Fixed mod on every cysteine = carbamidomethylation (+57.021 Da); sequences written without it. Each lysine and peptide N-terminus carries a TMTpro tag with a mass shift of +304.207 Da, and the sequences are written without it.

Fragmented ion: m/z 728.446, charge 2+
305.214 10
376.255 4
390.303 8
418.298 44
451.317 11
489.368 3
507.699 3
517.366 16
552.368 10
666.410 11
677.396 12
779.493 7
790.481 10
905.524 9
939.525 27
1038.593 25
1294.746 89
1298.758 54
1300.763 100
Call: LVCLNTK
Estimated confidence: confident
Theoretical neutral mass: 1454.8776 Da | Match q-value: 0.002 | Protein: Prostaglandin G/H synthase 1 (PTGS1, P23219) | Position in protein: 566-572 | Species: Homo sapiens | Order not fixed by the main ion series: none
Fragment assignments: 418.298 -> b1 | 939.525 -> y5 | 1038.593 -> y6 | 517.366 -> b2 | 677.396 -> b3 | 666.410 -> y3 | 451.317 -> y1 | 305.214 -> intact tag | 790.481 -> b4 | 552.368 -> y2 | 390.303 -> a1 | 779.493 -> y4 | 489.368 -> a2

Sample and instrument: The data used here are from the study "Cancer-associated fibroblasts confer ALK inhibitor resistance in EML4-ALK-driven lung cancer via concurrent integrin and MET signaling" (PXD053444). Sample from Homo sapiens. Sample conditions: run type: fraction series; extract: whole proteome (no phospho-enrichment); tmt channels: vehicle (DMSO) or ALK inhibitor (AL1), monoculture or coculture with fibroblasts, 4 replicates each; fraction: 03. Enzymatic digestion was performed using trypsin. For these measurements the instrument was Q Exactive.